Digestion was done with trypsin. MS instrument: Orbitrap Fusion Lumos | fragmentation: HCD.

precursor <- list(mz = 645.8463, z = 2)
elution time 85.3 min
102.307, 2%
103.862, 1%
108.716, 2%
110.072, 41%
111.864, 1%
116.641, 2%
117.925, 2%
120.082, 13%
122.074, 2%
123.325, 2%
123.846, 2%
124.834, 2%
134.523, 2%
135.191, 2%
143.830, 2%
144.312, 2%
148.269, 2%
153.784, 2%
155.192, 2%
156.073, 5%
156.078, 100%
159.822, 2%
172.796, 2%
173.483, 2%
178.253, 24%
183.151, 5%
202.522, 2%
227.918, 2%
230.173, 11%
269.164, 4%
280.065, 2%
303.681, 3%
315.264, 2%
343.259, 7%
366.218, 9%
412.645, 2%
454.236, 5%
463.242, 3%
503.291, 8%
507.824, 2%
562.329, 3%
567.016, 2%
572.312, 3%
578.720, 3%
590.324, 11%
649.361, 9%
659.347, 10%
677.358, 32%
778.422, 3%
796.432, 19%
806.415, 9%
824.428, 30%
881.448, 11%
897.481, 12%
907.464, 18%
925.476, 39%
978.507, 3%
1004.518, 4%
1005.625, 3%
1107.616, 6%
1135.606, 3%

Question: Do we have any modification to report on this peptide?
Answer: Yes. Mods: a TMT 6/10/11-plex tag on the N-terminus and carbamidomethylation on C2.

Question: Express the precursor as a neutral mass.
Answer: 1289.678 Da, where the mass equals 2 times (m/z − 1.00728).

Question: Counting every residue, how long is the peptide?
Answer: The peptide has 9 residues.

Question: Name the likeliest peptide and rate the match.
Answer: (+229.16)-LC(+57.02)SSFTPIH, probability 99%

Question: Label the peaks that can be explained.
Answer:
156.078	y1
110.072	imm H
925.476	b6
677.358	b4
824.428	b5
796.432	a5
907.464	b6-H2O
120.082	imm F
897.481	a6
590.324	b3
230.173	intact tag
659.347	b4-H2O
649.361	a4
366.218	y3
806.415	b5-H2O
503.291	b2
343.259	b1
1107.616	a8
1004.518	b7-H2O
269.164	y2
562.329	a3
1135.606	b8
572.312	b3-H2O
315.264	a1

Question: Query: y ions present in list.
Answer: y1, y2 and y3.

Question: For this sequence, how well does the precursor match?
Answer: The error is +10.8 ppm relative to the theoretical m/z of 645.8393.

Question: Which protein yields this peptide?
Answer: LUD domain-containing protein (Dhaf_3084, B8G046), residues 111 to 119.